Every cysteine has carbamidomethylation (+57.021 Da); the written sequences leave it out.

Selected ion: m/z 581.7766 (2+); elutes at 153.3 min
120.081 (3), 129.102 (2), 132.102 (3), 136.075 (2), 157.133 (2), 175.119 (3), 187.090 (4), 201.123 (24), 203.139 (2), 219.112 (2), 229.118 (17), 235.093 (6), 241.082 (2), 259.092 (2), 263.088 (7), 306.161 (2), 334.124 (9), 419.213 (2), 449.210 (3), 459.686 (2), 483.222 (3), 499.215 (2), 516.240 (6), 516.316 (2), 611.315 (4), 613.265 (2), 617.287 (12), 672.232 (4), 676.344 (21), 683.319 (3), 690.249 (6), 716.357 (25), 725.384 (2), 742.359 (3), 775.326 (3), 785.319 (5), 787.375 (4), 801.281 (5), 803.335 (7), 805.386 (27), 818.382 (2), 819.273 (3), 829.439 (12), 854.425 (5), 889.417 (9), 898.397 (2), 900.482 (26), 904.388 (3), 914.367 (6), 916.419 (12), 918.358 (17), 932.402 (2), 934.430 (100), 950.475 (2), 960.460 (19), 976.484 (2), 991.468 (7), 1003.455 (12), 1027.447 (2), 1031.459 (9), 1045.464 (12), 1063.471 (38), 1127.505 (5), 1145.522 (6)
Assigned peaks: {"y6": 725.384, "y7": 854.425, "y8": 991.468, "y1-H2O": 129.102, "Y immonium": 136.075}
Leading candidate: GNHETVNYTK - toss-up
Neutral mass: 1161.539 Da

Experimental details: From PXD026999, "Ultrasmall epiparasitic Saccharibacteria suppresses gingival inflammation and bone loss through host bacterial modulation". Organism: Schaalia odontolytica. The study asks how association with the ultrasmall epibiont Saccharibacteria (TM7) changes its host bacterium Schaalia odontolytica XH001 and its ability to induce periodontal inflammation. Cell wall proteomes of XH001 cultures with and without the TM7 epibiont (5 biological replicates each) were compared by nanoLC-MS/MS. The sample: material: cell wall; medium: brain heart infusion (BHI) broth; time: 24 h growth; extract: mutanolysin-released cell wall proteins. Cleaved with trypsin. The mass spectrometer used for acquisition was Orbitrap Fusion.